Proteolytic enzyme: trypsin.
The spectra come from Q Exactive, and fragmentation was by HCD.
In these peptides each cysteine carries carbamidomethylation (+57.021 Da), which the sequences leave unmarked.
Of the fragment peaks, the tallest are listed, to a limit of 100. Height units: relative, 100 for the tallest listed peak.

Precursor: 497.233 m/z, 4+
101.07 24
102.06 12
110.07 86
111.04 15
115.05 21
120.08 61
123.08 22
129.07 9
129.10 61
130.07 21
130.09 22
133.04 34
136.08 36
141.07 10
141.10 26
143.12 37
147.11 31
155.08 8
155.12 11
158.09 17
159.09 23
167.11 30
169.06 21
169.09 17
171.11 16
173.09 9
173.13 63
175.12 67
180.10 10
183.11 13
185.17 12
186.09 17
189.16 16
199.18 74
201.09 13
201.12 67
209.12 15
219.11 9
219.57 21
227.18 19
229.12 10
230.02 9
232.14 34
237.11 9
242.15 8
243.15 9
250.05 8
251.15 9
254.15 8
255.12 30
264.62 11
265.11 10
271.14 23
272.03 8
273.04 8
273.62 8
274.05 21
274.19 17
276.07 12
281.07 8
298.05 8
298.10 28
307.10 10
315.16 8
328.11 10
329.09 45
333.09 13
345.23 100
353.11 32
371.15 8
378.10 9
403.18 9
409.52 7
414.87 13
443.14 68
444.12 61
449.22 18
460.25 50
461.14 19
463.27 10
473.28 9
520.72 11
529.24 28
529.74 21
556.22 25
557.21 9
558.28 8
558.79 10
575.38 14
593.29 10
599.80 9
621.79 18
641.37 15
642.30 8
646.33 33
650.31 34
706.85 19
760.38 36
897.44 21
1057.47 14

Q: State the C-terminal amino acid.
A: R, that is, arginine.

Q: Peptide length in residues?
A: Length: 15 residues.

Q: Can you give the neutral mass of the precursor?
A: M = (m/z − 1.00728) × 4 = 1984.903 Da.

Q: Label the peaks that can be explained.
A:
y1 +R	175.12
y2 +V	274.19
y3 +A	345.23
y4 +D	460.25
y5 +W	646.33
y6 +N	760.38
y7 +H	897.44
y7^2	449.22
y8 +C	1057.47
y9^2 +K[+114.0429]	650.31
y10^2 +L	706.85
b2 +QG	186.09
b4 +CD	461.14
b9^3	409.52
y5-NH3^2	315.16
y8-NH3^2	520.72
b2-NH3	169.06
b3-H2O	328.11
b3-NH3	329.09
b4-H2O	443.14
b4-NH3	444.12
b5-H2O	556.22
b5-NH3	557.21
a1	101.07
a2	158.09
GCD internal	333.09
immonium H	110.07
immonium C(cam)	133.04
immonium W	159.09

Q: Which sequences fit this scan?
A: QGCDILK[+114.0429]CHNWDAVR, probability 99%

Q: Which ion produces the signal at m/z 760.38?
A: mz=760.38; ion=y6; description=the last 6 residues (NWDAVR), charge 1+

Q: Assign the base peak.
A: m/z 345.23 = y3; the last 3 residues (AVR), charge 1+.

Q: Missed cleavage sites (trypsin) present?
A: None.